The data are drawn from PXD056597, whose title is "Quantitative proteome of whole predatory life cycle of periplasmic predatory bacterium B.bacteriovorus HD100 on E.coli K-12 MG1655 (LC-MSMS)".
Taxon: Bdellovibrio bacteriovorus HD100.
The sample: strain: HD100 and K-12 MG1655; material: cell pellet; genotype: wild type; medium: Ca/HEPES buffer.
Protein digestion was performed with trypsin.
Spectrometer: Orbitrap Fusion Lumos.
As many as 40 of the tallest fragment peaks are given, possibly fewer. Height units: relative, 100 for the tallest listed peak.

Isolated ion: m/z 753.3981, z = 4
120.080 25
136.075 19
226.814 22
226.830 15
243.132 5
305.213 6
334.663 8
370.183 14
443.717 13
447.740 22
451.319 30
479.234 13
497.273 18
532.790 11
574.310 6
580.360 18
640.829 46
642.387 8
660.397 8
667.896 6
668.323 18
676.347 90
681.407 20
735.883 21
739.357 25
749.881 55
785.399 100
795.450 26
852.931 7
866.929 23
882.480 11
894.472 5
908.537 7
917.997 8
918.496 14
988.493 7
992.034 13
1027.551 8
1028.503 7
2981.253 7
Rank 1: [+304.2071]-TVHHDVATDAFAYLEQLNTEK[+304.2071], near certain
Modifications: a TMTpro tag on the N-terminus and a TMTpro tag on K21
Calculated monoisotopic mass: 3009.5693 Da
Mass error: -2.0 ppm
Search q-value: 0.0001
Observed mass: 3009.563 Da
Order not shown by the fragments: T1-H3, H4-D5, T8-D9, L14-Q16
Fragment ions:
- b12(2+), 785.399
- b10(2+), 676.347
- b11(2+), 749.881
- b9(2+), 640.829
- y1, 451.319
- y4, 795.450
- imm(F), 120.080
- b13(2+), 866.929
- b5(2+), 447.740
- y3, 681.407
- imm(Y), 136.075
- b6(2+), 497.273
- y2, 580.360
- b7(2+), 532.790
- b3, 642.387
- y5, 908.537
- b8-18(2+), 574.310
- intact tag, 305.213
- LE internal, 243.132
- b5, 894.472